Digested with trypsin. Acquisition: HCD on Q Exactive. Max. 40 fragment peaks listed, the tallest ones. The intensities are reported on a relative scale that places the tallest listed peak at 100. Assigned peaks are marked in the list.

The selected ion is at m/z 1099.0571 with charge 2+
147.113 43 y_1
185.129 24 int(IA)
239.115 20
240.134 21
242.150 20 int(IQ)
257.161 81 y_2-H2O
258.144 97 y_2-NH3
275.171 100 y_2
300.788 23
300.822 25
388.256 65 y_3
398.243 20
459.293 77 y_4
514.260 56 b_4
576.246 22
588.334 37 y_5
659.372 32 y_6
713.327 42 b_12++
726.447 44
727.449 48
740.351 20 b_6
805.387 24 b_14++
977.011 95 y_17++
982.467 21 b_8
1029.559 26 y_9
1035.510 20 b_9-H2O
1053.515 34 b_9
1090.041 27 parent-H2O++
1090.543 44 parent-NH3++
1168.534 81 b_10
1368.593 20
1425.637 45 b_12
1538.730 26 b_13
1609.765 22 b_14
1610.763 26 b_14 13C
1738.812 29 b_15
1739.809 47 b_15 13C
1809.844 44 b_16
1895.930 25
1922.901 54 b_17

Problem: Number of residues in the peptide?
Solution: The peptide has 19 residues.

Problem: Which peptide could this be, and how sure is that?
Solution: EDIRPEEIADQELAEAIQK
Est. probability: 99%
Other candidates: none found